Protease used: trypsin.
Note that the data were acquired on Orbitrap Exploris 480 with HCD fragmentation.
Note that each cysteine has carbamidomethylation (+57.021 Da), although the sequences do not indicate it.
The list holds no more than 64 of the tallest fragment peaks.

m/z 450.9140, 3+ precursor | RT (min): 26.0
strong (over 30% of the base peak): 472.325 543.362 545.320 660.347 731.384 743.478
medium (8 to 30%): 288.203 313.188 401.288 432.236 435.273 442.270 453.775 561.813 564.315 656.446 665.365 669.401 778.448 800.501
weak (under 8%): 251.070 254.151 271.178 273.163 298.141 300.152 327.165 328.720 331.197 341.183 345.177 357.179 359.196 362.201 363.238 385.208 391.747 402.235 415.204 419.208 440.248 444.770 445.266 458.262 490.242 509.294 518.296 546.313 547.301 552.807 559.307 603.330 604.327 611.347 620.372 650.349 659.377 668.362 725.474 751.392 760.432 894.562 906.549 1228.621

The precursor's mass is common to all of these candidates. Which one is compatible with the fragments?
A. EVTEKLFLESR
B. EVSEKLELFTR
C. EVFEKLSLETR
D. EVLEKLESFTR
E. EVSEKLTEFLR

Choice E, EVSEKLTEFLR. b and y ions that find a matching peak: 2 for A, 7 for B, 3 for C, 2 for D and 10 for E.

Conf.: 0.99
Assigned peaks: 665.37 y5 | 561.81 y9++ | 435.27 y3 | 778.45 y6 | 564.32 y4 | 288.20 y2 | 453.78 y7++ | 906.55 y7 | 668.36 b6-H2O | 552.81 y9-H2O++ | 458.26 int SEKL | 385.21 b7-H2O++ | 445.27 y7-NH3++ | 509.29 y8-H2O++ | 345.18 int SEK | 760.43 y6-H2O | 444.77 y7-H2O++ | 298.14 b3-H2O | 611.35 y10++ | 271.18 y2-NH3 | 327.17 int SEK-H2O | 518.30 y8++
Looks chimeric with: TGSLAALLR (2+), giving 359.20 b4 | 401.29 y3 | 472.33 y4 | 543.36 y5 | 656.45 y6 | 743.48 y7 | 800.50 y8